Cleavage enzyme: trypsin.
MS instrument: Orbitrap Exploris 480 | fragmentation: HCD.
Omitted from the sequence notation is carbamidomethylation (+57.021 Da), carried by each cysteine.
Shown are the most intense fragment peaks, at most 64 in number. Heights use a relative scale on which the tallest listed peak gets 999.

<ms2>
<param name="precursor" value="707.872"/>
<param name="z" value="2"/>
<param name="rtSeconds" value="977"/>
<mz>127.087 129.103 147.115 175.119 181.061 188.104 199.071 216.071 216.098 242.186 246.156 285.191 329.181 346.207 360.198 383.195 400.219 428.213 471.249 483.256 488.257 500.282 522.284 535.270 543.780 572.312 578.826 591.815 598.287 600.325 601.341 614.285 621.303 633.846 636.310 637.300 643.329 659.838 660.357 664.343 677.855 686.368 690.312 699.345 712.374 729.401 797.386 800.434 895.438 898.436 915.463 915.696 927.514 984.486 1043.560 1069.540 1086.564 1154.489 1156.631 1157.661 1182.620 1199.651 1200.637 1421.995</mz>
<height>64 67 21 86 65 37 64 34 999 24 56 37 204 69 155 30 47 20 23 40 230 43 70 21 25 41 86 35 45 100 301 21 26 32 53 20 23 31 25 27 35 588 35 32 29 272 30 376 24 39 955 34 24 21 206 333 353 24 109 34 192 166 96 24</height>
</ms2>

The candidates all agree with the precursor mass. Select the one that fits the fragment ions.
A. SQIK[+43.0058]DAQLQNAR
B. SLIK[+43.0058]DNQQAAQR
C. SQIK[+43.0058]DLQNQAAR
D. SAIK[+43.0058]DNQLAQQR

Option A. Totals of matched b and y ions: 15 for A, 2 for B, 11 for C and 1 for D.

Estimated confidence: 90%
Peak annotations:
ion	m/z
b2	216.098
y8	915.463
y7	800.434
y9	1086.564
y9-NH3	1069.540
y5	601.341
y6	729.401
y4	488.257
b3	329.181
y10-NH3	1182.620
y10	1199.651
y3	360.198
y10++	600.325
y1	175.119
b2-NH3	199.071
y2	246.156
IK[+43.0058]D internal	400.219
b5-NH3	598.287
b4	500.282
b4-NH3	483.256
y8-NH3	898.436
a2	188.104
IK[+43.0058] internal	285.191
y10-NH3++	591.815
y6-NH3	712.374
y9++	543.780
y9-NH3++	535.270
DAQL internal	428.213